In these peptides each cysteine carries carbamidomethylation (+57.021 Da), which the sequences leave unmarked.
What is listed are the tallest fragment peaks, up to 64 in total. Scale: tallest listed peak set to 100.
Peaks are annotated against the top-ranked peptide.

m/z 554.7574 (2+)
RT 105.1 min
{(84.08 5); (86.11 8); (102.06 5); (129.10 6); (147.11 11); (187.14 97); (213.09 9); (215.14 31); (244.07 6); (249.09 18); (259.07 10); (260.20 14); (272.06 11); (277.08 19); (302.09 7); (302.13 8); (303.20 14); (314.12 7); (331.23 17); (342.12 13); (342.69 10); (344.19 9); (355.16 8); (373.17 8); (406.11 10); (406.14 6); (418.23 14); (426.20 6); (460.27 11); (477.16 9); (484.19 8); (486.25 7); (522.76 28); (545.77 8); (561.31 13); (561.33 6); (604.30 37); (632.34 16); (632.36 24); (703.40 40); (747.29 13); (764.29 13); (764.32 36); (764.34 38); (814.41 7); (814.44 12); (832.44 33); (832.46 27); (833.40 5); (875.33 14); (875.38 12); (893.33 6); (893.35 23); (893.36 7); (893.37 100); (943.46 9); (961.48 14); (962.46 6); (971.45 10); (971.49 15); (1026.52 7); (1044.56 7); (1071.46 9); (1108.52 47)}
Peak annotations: 129.10 y1-H2O, 147.11 y1, 213.09 b2-CH4SO, 249.09 a2, 259.07 b2-H2O, 260.20 y2, 277.08 b2, 302.13 internal-ATE, 331.23 y3, 373.17 internal-EAAT, 460.27 y4, 477.16 b4, 522.76 parent-CH4SO 2+, 632.36 y6, 703.40 y7, 814.44 y8-H2O, 832.44 y8, 943.46 y9-H2O, 961.48 y9, 1108.52 parent
Sequence: M(+15.99)EEAATEAIK
Certainty: 0.99
Close rivals: none
Calculated mass: 1107.5118 Da
Bonds covered: 8 of 9
Protein: Phosphate acyltransferase (plsX, O24993)
Protein positions: 64-73
Protein's organism: Helicobacter pylori
Observed mass: 1107.500 Da
Order not shown by the fragments: A5-T6

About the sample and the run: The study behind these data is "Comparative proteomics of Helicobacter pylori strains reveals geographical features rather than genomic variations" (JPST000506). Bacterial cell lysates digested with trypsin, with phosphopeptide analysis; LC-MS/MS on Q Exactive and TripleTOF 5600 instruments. Sample details: organism: Helicobacter pylori. The sample was digested using trypsin.